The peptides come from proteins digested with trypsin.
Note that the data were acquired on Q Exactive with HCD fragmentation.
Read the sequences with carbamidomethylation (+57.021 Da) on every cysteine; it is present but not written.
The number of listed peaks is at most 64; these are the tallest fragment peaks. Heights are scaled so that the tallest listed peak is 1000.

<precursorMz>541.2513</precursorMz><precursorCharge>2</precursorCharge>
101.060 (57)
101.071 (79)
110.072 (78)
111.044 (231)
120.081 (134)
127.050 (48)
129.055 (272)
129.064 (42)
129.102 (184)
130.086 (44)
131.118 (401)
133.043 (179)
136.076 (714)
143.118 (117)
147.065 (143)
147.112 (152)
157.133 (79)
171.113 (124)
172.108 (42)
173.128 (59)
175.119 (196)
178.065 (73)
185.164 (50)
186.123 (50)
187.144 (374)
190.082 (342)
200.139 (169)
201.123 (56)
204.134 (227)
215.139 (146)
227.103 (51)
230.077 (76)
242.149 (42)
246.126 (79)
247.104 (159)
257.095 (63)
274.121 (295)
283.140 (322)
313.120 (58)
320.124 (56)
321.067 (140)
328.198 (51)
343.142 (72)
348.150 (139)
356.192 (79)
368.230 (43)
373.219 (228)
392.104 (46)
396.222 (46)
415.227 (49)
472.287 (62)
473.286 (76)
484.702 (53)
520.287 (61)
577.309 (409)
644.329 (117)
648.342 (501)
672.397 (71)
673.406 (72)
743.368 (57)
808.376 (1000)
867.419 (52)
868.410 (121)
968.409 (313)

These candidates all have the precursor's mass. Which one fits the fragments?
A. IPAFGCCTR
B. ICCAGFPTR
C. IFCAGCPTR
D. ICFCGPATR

The peptide is ICCAGFPTR (B). Number of matched b and y ions: 3 for A, 9 for B, 4 for C and 5 for D.

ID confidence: very strong
Explained peaks: 120.081: imm(F) | 133.043: imm(C(cam)) | 175.119: y1 | 246.126: a2 | 274.121: b2 | 356.192: y3-NH3 | 373.219: y3 | 392.104: int. CCA | 484.702: y8++ | 520.287: y4 | 577.309: y5 | 648.342: y6 | 808.376: y7 | 968.409: y8